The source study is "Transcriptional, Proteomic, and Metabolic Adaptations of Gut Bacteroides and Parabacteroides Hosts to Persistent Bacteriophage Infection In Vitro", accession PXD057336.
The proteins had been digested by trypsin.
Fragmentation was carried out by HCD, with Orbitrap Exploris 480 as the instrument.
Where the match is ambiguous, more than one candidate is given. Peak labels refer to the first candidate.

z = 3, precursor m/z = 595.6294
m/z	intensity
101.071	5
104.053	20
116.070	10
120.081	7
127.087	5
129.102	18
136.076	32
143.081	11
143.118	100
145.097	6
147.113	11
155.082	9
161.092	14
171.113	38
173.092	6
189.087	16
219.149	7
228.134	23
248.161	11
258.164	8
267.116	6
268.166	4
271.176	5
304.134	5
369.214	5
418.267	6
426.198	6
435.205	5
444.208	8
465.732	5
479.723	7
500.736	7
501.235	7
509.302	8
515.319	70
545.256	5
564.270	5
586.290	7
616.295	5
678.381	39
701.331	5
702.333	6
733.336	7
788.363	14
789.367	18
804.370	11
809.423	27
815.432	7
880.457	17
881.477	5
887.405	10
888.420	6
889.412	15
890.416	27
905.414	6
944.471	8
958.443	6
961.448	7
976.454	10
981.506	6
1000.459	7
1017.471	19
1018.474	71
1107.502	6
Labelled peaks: int(GI-28) 143.12, y5 515.32, y6 678.38, int(GI) 171.11, imm Y 136.08, y7 809.42, imm M 104.05, y1-18 129.10, y8 880.46, b2 189.09, a2 161.09, y1 147.11, b8 804.37, y2 248.16, y2-17^2 116.07, b10 976.45, b9-18 887.41, int(PG) 155.08, y5^2 258.16, b9-18^2 444.21, b7 733.34, b10-18^2 479.72, b10-18 958.44, y4 418.27, int(AT) 173.09, b11 1107.50, b9 905.41, y9 981.51, int(AT-28) 145.10, int(TAM) 304.13, int(PGIT) 369.21, int(PG-28) 127.09, int(PGI) 268.17
Putative IDs: {"STTDKAEATAMYPGITK": 0.99}
Modified residues: none
Elemental formula: C76H125N19O28S
Calculated mass: 1783.8662 Da
Protein: Small ribosomal subunit protein bS20 (rpsT, A0A3E4IPG9)
Neutral mass: 1783.866 Da